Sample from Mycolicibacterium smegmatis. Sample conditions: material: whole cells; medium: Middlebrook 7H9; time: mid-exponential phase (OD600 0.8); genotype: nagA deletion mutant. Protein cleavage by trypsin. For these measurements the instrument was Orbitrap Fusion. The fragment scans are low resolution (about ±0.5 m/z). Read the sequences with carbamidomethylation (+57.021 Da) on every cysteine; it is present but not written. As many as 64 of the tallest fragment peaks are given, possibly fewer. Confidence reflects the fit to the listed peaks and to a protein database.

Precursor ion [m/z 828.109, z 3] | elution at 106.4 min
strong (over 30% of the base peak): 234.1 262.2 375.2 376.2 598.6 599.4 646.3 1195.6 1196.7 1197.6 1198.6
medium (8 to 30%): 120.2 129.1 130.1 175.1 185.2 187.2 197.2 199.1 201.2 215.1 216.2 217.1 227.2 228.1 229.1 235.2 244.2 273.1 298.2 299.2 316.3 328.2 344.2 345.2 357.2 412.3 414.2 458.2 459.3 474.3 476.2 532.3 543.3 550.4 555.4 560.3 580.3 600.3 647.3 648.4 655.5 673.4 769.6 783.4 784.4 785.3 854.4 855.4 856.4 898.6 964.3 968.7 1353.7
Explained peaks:
m/z 175.1: y1+
m/z 345.2: y3+
m/z 474.3: y4+
m/z 646.3: y6+
m/z 783.4: y7+
m/z 854.4: y8+
m/z 1195.6: y11+
m/z 262.2: b2+
m/z 375.2: b3+
m/z 476.2: b4+
m/z 215.1: y2-NH3+
m/z 328.2: y3-NH3+
m/z 244.2: b2-H2O+
m/z 357.2: b3-H2O+
m/z 458.2: b4-H2O+
m/z 560.3: b5-NH3+
m/z 673.4: b6-NH3+
m/z 898.6: b8-H2O+
m/z 234.1: a2+
m/z 598.6: y11++ or y17+++
m/z 120.2: immonium F
m/z 647.3: y6+ isotope
Assignment: NFITTLLLSQGVPMLAHGDELGR - 90%
Mods: none
Formula: C110H180N30O33S
Explained intensity: 39%
Bonds covered: 10 of 22
Protein: Glycogen debranching enzyme GlgX (glgX, I7GFV2)
Neutral mass: 2481.305 Da